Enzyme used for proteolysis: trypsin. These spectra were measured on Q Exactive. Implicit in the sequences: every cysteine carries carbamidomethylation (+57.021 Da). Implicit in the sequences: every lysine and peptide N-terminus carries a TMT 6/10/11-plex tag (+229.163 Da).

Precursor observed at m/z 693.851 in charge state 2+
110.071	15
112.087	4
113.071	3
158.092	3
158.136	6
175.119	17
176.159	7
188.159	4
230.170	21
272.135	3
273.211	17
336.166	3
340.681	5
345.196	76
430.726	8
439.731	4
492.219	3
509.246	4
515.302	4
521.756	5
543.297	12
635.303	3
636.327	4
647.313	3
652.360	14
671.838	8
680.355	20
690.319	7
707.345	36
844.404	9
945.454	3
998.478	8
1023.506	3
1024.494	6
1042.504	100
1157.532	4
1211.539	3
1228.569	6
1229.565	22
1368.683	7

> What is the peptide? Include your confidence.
{"DPTHPTYGNR": "confident"}

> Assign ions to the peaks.
y1: 175.119
y4: 509.246
y6: 707.345
y7: 844.404
y8: 945.454
y9: 1042.504
y9^2+: 521.756
b1: 345.196
b3: 543.297
b4: 680.355
b6^2+: 439.731
y1-NH3: 158.092
y2-NH3: 272.135
y4-NH3: 492.219
y6-NH3: 690.319
y9-H2O: 1024.494
b6-H2O^2+: 430.726
b7-H2O: 1023.506
a3: 515.302
a4: 652.360
int. PTH: 336.166
immonium H: 110.071
immonium R-NH3: 112.087
intact tag: 230.170

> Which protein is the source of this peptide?
Uncharacterized protein (NEMVEDRAFT_v1g241995, A7S0I9), residues 72 to 81.